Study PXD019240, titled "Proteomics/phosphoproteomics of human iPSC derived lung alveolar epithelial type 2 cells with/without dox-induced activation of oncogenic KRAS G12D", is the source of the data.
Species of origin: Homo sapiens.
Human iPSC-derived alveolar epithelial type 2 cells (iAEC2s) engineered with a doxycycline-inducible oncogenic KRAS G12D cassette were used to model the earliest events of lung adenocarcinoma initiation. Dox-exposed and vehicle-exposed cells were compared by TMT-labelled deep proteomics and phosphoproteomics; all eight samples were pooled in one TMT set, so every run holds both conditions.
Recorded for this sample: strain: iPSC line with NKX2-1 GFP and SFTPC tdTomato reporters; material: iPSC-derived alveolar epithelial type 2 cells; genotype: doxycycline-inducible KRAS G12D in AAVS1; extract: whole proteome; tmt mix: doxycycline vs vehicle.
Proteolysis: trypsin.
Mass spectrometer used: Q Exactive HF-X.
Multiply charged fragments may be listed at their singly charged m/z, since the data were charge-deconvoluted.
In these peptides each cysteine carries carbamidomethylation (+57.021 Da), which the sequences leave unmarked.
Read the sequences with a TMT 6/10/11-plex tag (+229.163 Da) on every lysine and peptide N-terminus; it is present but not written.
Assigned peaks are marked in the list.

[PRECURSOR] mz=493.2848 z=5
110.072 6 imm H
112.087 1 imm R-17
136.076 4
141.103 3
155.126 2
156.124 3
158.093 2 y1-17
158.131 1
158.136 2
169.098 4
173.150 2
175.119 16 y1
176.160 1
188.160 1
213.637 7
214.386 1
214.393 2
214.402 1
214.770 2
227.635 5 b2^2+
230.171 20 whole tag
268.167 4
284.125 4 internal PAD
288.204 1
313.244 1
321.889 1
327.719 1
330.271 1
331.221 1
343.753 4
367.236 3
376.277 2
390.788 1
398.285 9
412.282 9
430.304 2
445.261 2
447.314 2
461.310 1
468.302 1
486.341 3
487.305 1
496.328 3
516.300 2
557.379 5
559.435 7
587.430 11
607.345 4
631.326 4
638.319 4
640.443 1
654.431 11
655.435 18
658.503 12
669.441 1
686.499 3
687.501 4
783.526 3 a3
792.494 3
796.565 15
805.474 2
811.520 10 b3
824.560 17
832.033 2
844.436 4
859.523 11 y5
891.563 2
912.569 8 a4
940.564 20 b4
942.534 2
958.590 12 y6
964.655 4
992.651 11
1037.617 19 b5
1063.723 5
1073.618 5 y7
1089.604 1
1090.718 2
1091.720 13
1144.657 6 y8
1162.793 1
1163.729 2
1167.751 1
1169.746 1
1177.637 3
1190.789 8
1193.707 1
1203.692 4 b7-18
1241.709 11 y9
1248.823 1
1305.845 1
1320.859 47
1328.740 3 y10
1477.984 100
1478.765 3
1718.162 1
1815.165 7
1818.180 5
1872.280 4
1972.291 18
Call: SHKEPPSPADVPEKTR [0.99]
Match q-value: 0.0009
Source protein: Phosphofurin acidic cluster sorting protein 2 (PACS2, Q86VP3)
Location: 343-358
Organism: Homo sapiens
Measured neutral mass: 2461.388 Da
Order not shown by the fragments: S1-H2, P12-T15